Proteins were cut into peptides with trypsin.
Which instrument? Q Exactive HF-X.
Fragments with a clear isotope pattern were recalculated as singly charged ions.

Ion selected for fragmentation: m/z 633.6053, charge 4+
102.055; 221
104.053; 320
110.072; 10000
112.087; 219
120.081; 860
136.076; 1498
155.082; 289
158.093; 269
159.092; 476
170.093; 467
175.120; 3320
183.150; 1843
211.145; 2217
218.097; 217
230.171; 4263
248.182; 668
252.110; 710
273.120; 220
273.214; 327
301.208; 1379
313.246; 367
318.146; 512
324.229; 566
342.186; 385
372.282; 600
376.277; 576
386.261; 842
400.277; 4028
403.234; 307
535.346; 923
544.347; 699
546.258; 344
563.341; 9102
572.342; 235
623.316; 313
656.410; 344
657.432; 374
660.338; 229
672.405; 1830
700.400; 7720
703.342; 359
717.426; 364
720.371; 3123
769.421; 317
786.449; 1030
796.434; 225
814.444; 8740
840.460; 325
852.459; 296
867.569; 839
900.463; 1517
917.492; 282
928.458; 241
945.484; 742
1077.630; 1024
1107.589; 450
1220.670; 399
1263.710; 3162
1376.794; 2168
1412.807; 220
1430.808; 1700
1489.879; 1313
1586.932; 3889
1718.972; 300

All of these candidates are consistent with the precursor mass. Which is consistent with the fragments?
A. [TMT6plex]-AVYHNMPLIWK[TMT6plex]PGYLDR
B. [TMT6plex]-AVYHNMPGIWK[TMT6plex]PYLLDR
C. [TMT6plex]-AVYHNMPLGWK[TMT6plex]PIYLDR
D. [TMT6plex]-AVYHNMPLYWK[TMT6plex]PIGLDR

[TMT6plex]-AVYHNMPLIWK[TMT6plex]PGYLDR, labeled A. Matched b and y fragment ions: 15 for A, 11 for B, 12 for C and 12 for D.

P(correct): 0.99
Annotation:
ion	m/z
Imm-H	110.072
b3	563.341
b5	814.444
b4	700.400
intact tag	230.171
b2	400.277
y11	1586.932
y1	175.120
y8	1263.710
y6	720.371
internal PL	211.145
y9	1376.794
internal PL-CO	183.150
a4	672.405
Imm-Y	136.076
b1	301.208
y10	1489.879
a5	786.449
y7	1077.630
a3	535.346
internal PLIWK[TMT6plex]	867.569
b6	945.484
internal HN	252.110
internal WK[TMT6plex]	544.347
a2	372.282
internal PLI	324.229
internal PGY	318.146
Imm-W	159.092
y16-NH3²⁺	1107.589
internal MPL	342.186
internal IWK[TMT6plex]	657.432
y6-NH3	703.342
internal PGYLD	546.258
a1	273.214
Imm-M	104.053
y5	623.316
y3	403.234
internal PG	155.082
a6	917.492
y1-NH3	158.093
b6-NH3	928.458
b5-H2O	796.434
y2-NH3	273.120
Imm-R-NH3	112.087